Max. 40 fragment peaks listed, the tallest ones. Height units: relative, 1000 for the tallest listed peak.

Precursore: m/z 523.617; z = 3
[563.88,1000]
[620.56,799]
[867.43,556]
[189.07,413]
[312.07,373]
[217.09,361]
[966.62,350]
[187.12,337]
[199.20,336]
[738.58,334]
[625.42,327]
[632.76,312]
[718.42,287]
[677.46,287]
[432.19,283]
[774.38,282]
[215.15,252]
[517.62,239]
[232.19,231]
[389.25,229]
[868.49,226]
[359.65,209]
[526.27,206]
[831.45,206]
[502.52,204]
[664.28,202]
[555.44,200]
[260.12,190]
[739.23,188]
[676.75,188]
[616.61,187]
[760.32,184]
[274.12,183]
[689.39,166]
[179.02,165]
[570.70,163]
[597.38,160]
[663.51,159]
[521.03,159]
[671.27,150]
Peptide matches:
* DTLLC[Carbamidomethyl]VEIVHELK 99%
Mods: carbamidomethylation on C5 | Molecular formula: C69H117N17O22S | Explained intensity: 55% | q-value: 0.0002 | Taxon: Mus musculus | Measured neutral mass: 1567.829 Da
Identified fragments: 189.07 is a2; 199.20 is b2-H2O; 217.09 is b2; 260.12 is y2; 389.25 is y3; 517.62 is prec-H2O+++; 526.27 is y4; 563.88 is y9++; 620.56 is y10++; 625.42 is y5; 676.75 is y11++; 718.42 is y12-H2O++; 738.58 is y6; 831.45 is b7; 867.43 is y7; 868.49 is y7 isotope; 966.62 is y8

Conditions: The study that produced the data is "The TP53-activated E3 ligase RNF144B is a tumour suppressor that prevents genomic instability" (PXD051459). Sample species: Mus musculus. Sample details: material: oncogene-expressing (E1A, HRas G12V) mouse embryonic fibroblasts; genotype: Rnf144b knockdown (shRNA); medium: DMEM with 10% FBS. Protease: trypsin. The peptide ions were fragmented by HCD; the mass spectrometer was Orbitrap Eclipse. Fragment m/z values are accurate only to about 0.5.